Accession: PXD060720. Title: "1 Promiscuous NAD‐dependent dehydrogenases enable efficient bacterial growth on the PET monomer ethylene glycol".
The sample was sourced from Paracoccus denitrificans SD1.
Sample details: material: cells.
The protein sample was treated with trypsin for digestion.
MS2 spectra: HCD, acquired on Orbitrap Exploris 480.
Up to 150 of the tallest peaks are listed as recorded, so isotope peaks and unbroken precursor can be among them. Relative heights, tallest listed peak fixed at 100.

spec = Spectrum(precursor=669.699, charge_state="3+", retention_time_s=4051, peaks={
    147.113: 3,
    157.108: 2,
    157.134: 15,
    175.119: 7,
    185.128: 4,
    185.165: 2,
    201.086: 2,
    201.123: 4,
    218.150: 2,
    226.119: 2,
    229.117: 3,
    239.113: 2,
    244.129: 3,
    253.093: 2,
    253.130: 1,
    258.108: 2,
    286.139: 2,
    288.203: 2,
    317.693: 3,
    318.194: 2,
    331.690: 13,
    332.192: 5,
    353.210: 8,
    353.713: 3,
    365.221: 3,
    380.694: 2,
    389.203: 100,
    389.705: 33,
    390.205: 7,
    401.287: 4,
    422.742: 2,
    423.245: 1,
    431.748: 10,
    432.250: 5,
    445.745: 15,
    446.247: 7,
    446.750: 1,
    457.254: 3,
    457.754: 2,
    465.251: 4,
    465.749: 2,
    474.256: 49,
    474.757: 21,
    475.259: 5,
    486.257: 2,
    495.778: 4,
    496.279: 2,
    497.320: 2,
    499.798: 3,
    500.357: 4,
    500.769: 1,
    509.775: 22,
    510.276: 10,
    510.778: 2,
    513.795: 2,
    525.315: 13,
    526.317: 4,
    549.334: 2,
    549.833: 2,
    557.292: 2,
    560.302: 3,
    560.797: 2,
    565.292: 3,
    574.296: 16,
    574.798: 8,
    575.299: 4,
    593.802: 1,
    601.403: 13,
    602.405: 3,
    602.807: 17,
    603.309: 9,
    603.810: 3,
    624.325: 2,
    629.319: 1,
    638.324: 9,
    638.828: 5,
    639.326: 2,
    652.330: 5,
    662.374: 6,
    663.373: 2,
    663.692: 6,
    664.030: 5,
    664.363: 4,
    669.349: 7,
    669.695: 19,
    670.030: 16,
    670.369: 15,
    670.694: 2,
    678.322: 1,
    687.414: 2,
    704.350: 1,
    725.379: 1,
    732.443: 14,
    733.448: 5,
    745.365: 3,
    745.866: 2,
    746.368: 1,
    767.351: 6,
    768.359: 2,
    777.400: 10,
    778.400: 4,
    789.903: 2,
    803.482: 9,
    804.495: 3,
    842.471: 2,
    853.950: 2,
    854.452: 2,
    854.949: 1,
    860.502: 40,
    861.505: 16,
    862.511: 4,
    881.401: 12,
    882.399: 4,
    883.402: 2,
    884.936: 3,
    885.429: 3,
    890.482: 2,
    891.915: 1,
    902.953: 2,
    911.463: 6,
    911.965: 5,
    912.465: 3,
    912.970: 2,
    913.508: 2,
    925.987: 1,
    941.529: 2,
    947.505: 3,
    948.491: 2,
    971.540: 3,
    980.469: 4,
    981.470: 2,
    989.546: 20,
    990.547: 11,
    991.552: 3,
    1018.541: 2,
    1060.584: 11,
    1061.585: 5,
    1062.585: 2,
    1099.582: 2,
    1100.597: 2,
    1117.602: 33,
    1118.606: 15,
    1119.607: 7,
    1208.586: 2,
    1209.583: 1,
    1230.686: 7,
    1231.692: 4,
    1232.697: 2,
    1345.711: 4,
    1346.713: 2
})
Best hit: RPVTAHDLGAEGAMTVLLR
Match confidence: 0.99
Next best: none close
Explained intensity: 79%
Protein's organism: Paracoccus denitrificans
Order not fixed by the main ion series: P2-A5
Identified fragments: 175.119 -> y1 +R, 288.203 -> y2 +L, 401.287 -> y3 +L, 500.357 -> y4 +V, 601.403 -> y5 +T, 732.443 -> y6 +M, 803.482 -> y7 +A, 860.502 -> y8 +G, 989.546 -> y9 +E, 1060.584 -> y10 +A, 1117.602 -> y11 +G, 1230.686 -> y12 +L, 1345.711 -> y13 +D, 925.987 -> y18++, 525.315 -> b5, 662.374 -> b6 +H, 331.690 -> b6++, 777.400 -> b7 +D, 389.203 -> b7++, 890.482 -> b8 +L, 445.745 -> b8++, 947.505 -> b9 +G, 474.256 -> b9++, 1018.541 -> b10 +A, 509.775 -> b10++, 574.296 -> b11++ +E, 602.807 -> b12++ +G, 638.324 -> b13++ +A, 157.108 -> y1-H2O, 971.540 -> y9-H2O, 380.694 -> b7-NH3++, 465.251 -> b9-H2O++, 500.769 -> b10-H2O++, 565.292 -> b11-H2O++, 593.802 -> b12-H2O++, 629.319 -> b13-H2O++, 745.365 -> b15-H2O++, 497.320 -> a5, 990.547 -> a10, 663.692 -> parent-H2O+++, 669.695 -> parent+++, 201.086 -> int AE, 201.123 -> int VT, 229.117 -> int DL, 253.093 -> int HD, 258.108 -> int GAE, 286.139 -> int DLG, 332.192 -> b6++ M+1, 389.705 -> b7++ M+1, 390.205 -> b7++ M+2, 446.247 -> b8++ M+1, 446.750 -> b8++ M+2, 465.749 -> b9-H2O++ M+1, 474.757 -> b9++ M+1, 475.259 -> b9++ M+2, 510.276 -> b10++ M+1, 510.778 -> b10++ M+2, 526.317 -> b5 M+1, 574.798 -> b11++ M+1, 575.299 -> b11++ M+2, 602.405 -> y5 M+1, 603.309 -> b12++ M+1, 603.810 -> b12++ M+2, 638.828 -> b13++ M+1, 639.326 -> b13++ M+2, 663.373 -> b6 M+1, 664.030 -> parent-H2O+++ M+1, 664.363 -> parent-H2O+++ M+2, 670.030 -> parent+++ M+1, 670.369 -> parent+++ M+2, 733.448 -> y6 M+1, 745.866 -> b15-H2O++ M+1, 746.368 -> b15-H2O++ M+2, 778.400 -> b7 M+1, 861.505 -> y8 M+1, 862.511 -> y8 M+2, 991.552 -> a10 M+1, 1061.585 -> y10 M+1, 1062.585 -> y10 M+2, 1118.606 -> y11 M+1, 1119.607 -> y11 M+2, 1231.692 -> y12 M+1, 1232.697 -> y12 M+2, 1346.713 -> y13 M+1
Apparently also in the isolation window: AIDKEIKDIVNDSAEFAK (3+, m/z 669.35): 147.113 -> y1, 185.128 -> b2, 218.150 -> y2, 365.221 -> y3, 557.292 -> b5, 652.330 -> y6, 767.351 -> y7, 881.401 -> y8, 980.469 -> y9, 1208.586 -> y11